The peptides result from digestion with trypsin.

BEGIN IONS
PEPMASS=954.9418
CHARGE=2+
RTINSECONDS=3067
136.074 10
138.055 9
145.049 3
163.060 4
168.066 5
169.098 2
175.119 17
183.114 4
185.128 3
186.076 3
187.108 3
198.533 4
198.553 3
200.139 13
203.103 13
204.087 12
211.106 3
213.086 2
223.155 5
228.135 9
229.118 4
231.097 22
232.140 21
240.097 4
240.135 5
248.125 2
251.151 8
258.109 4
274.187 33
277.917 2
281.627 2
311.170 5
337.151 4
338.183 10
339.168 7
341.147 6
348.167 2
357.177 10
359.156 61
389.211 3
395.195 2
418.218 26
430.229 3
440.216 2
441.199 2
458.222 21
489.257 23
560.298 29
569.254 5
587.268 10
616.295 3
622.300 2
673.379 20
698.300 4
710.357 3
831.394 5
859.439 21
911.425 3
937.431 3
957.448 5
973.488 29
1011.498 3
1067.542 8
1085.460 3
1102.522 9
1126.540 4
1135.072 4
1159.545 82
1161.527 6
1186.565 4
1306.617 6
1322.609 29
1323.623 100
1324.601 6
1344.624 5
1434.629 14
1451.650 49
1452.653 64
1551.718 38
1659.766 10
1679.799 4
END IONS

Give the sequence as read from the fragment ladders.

With a charge of 2+, the precursor at m/z 954.9418 amounts to 1907.869 Da as a neutral molecule.

y ions, from the C-terminus, starting at water plus a proton (19.018):
y1 175.119: +156.101 = R
y2 232.140: +57.021 = G
y3 418.218: +186.078 = W
y4 489.257: +71.039 = A
y5 560.298: +71.041 = A
y6 673.379: +113.081 = L/I
y? 859.439: +186.060 = possibly W, or A + D, or E + G
y? 973.488: +114.049 = N
y? 1102.522: +129.034 = E
y? 1159.545: +57.023 = G
y? 1322.609: +163.064 = Y
y? 1451.650: +129.041 = E
Remainder from the last y ion to MH+: 457.23 = a gap, not read here

The b series goes from the N-terminus, and its starting value is a proton (1.007):
b2 231.097: +230.090 = possibly E + T, or M + V
b3 359.156: +128.059 = Q
b4 458.222: +99.066 = V
b5 587.268: +129.046 = E

The steps fix {230.090}QVEYGEN{186.060}LAAWGR, where a mass stands for residues that they leave open. L stands for leucine or isoleucine, which have the same mass.

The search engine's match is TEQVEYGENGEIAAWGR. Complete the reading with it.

230.090 = TE (calculated 230.090)
186.060 = GE (calculated 186.064)
Whole peptide: calculated 1907.865 Da, measured 1907.869.

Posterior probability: 0.99
Peak annotations: immonium Y = 136.07, y1 = 175.12, int IA = 185.13, int QV-CO = 200.14, a2 = 203.10, int VE-H2O = 211.11, b2-H2O = 213.09, int QV = 228.14, int VE = 229.12, b2 = 231.10, y2 = 232.14, int EQ-H2O = 240.10, int EQ = 258.11, int EQV-H2O = 339.17, b3-H2O = 341.15, int EQV = 357.18, b3 = 359.16, y3 = 418.22, y8 2+ = 430.23, b4-H2O = 440.22, b4-NH3 = 441.20, b4 = 458.22, y4 = 489.26, y5 = 560.30, b5-H2O = 569.25, b5 = 587.27, y6 = 673.38, y15-NH3 2+ = 831.39, y8 = 859.44, y9 = 973.49, y10 = 1102.52, y11 = 1159.55, y12 = 1322.61, y13-NH3 = 1434.63, y13 = 1451.65, y13 isotope = 1452.65